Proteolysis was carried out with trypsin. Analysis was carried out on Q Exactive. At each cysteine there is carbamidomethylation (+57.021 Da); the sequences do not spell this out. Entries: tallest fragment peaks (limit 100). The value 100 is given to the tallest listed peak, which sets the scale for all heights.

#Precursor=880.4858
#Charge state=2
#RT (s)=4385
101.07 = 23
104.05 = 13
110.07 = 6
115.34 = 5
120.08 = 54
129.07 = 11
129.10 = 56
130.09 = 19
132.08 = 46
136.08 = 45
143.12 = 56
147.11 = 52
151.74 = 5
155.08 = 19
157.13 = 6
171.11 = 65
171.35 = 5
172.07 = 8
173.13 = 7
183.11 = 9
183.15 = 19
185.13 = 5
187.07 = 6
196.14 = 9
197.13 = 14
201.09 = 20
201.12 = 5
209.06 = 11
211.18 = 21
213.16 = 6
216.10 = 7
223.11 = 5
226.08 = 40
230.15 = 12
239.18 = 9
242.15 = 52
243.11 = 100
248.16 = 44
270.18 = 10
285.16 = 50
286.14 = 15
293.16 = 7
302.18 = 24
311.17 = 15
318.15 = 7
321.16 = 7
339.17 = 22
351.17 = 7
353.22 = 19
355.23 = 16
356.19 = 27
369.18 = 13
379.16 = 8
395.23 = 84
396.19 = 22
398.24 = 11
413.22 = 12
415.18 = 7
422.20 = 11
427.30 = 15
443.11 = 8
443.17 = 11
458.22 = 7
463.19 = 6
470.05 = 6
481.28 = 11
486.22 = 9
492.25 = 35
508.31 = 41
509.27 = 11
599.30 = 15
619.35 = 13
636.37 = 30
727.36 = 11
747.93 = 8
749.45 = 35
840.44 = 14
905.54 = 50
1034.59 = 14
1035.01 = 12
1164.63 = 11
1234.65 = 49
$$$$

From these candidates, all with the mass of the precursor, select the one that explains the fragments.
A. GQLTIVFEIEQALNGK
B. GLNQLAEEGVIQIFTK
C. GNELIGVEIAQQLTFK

Option B. Matched b and y ions: 1 for A, 12 for B and 5 for C.

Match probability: 99%
Assigned peaks:
| m/z | ion |
|---|---|
| 243.11 | internal NQ |
| 395.23 | y3 |
| 171.11 | b2 |
| 143.12 | a2 |
| 129.10 | y1-18 |
| 120.08 | immonium F |
| 242.15 | internal QL |
| 147.11 | y1 |
| 285.16 | b3 |
| 905.54 | y8 |
| 1234.65 | y11 |
| 248.16 | y2 |
| 508.31 | y4 |
| 749.45 | y6 |
| 636.37 | y5 |
| 356.19 | internal LNQ |
| 101.07 | immonium Q |
| 396.19 | b4-17 |
| 201.09 | internal AE |
| 130.09 | y1-17 |
| 355.23 | internal IQI |
| 286.14 | internal EGV |
| 1034.59 | y9 |
| 619.35 | y5-17 |
| 230.15 | y2-18 |
| 413.22 | b4 |
| 509.27 | b5-17 |
| 398.24 | internal GVIQ |
| 270.18 | internal GVI |
| 415.18 | internal EEGV |
| 213.16 | internal VI |
| 187.07 | internal EG |
| 157.13 | internal LA-28 |
| 185.13 | internal LA |